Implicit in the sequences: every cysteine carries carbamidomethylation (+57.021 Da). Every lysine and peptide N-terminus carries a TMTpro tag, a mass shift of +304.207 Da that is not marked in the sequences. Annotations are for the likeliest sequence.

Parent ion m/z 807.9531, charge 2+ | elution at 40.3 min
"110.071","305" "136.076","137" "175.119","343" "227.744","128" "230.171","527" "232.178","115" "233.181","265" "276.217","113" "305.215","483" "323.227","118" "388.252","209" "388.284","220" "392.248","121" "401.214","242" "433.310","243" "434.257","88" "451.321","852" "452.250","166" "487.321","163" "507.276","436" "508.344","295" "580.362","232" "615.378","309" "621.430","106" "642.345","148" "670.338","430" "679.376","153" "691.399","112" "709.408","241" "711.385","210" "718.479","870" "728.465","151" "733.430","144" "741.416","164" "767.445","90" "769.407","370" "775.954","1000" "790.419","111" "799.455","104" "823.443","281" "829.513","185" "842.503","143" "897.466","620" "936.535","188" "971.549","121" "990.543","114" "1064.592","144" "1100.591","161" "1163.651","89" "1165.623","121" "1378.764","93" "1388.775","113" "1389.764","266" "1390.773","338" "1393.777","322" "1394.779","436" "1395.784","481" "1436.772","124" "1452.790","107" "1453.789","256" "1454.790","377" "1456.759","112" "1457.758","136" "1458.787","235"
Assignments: {"y1 +K": 451.321, "y2 +E": 580.362, "y3 +E": 709.408, "y4 +N": 823.443, "y5 +L": 936.535, "y6 +Q": 1064.592, "y7 +V": 1163.651, "b1 +M[+15.9949]": 452.250, "b3 +VQ": 679.376, "y1-H2O": 433.310, "y3-H2O": 691.399, "b2-CH4SO": 487.321, "b3-CH4SO": 615.378, "b4-CH4SO": 728.465, "b5-CH4SO": 842.503, "b6-CH4SO": 971.549, "b7-CH4SO": 1100.591, "p-CH4SO²⁺": 775.954, "whole tag": 305.215}
Leading candidate: M[+15.9949]VQLNEEK
P(correct): 99%
Mods: oxidation on M1
Formula: C57[13C]14H121N13[15N]4O22S
Calculated mass: 1613.8944 Da
Error: -1.7 ppm
Share of listed intensity explained: 33%
Backbone bonds with an ion: 7 of 7
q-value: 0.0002
Organism: Homo sapiens
Neutral mass: 1613.892 Da

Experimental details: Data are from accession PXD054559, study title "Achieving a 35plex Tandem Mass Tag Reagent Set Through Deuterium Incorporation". Material from Homo sapiens was analysed. The sample: material: cells. Digestion of the proteins employed trypsin. Fragmentation: HCD.